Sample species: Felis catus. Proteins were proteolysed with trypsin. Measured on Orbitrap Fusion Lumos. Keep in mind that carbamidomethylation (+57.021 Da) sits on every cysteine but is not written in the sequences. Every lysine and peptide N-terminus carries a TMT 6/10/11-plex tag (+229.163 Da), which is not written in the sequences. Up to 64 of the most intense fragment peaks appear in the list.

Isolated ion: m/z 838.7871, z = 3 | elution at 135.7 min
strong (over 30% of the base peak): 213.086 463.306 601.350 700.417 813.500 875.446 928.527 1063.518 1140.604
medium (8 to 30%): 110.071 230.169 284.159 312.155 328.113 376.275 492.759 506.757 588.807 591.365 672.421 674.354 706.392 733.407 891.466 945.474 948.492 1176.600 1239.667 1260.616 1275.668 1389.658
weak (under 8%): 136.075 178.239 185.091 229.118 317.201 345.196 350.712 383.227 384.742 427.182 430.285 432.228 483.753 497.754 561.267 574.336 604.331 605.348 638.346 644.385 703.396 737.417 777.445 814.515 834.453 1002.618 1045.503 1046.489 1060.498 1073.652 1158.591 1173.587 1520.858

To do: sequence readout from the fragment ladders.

The precursor at m/z 838.7871, charge 3+, has a neutral mass of 2513.339 Da.

y fragments, read from the C-terminus, starting with one water and one proton (19.018):
y1 376.275: +357.257 = K(+229.16)
y2 463.306: +87.031 = S
y3 591.365: +128.059 = Q
y4 706.392: +115.027 = D
y5 834.453: +128.061 = Q
y6 891.466: +57.013 = G
y7 948.492: +57.026 = G
y8 1063.518: +115.026 = tentatively D
y9 1176.600: +113.082 = L/I
y10 1275.668: +99.068 = V
Last y ion to MH+: 1238.68 = residues left unassigned

From a start of one proton (1.007), the b ions read from the N-terminal end:
b1 317.201: +316.194 = S with the terminal +229.16
b2 430.285: +113.084 = L/I
b4 601.350: +171.065 = maybe G + N; order not shown
b5 700.417: +99.067 = V
b6 813.500: +113.083 = L/I
b7 928.527: +115.027 = D
b9 1140.604: +212.077 = maybe D + P; order not shown
b10 1239.667: +99.063 = V

That gives SL[171.065]VLD[212.077]VVL[115.026]GGQDQSK; these steps do not settle the rest. Read L as L or I.

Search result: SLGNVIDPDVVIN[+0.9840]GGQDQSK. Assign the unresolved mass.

GN accounts for the 171.065 gap (calc. 171.064).
PD accounts for the 212.077 gap (calc. 212.080).
N[+0.9840] accounts for the 115.026 gap (calc. 115.027).
The peptide's calculated mass is 2513.338 Da.

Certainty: 99%
Peak assignments:
mz,ion
185.091,internal DP-CO
213.086,internal DP
229.118,internal ID
230.169,whole tag
312.155,internal PDV
317.201,b1
328.113,internal DPD
376.275,y1
427.182,internal DPDV
430.285,b2
463.306,y2
574.336,y3-NH3
588.807,y9^2
591.365,y3
601.350,b4
672.421,a5
700.417,b5
706.392,y4
813.500,b6
834.453,y5
891.466,y6
928.527,b7
948.492,y7
1045.503,y8-H2O
1046.489,y8-NH3
1063.518,y8
1140.604,b9
1158.591,y9-H2O
1176.600,y9
1239.667,b10
1275.668,y10